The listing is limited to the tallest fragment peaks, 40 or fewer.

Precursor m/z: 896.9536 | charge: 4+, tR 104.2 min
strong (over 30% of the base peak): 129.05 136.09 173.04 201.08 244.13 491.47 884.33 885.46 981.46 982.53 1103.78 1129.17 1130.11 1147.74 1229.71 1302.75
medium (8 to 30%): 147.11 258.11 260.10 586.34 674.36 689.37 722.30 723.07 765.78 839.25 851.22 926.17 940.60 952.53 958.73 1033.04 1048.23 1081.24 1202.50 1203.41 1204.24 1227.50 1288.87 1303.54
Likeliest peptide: SLGLSDEHIVKFSEAEHWLDYFPPLAVEDLK, 90%
Molecular formula: C167H246N38O50
Precursor error: -0.6 ppm
Explained intensity: 62%
Species: Xenopus laevis
Precursor neutral mass: 3583.785 Da
Order taken from the database: S1-L2, L4-H8, V10-H17, L19-D20, Y21-F22, P24-L25, A26-D29
Annotated peaks:
mz,ion
147.11,y1
260.10,y2
674.36,y6
884.33,y8
981.46,y9
491.47,y9(2+)
1129.17,y29(3+)
201.08,b2
258.11,b3
839.25,b8
952.53,b9
940.60,b17(2+)
689.37,b18(3+)
1147.74,b20(2+)
1302.75,b22(2+)
129.05,y1-H2O
586.34,y5-NH3
1081.24,b19-H2O(2+)
173.04,a2
136.09,imm Y
885.46,y8 iso1
982.53,y9 iso1

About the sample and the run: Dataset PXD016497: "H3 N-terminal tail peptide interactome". Species sampled: Xenopus laevis. Sample conditions: material: egg extract; extract: biotinylated H3.3 N-terminal tail peptide pull-down, streptavidin beads. The protease here was trypsin. The instrument was Orbitrap Fusion, and the fragmentation method was HCD. Fragment tolerance: 0.5 m/z.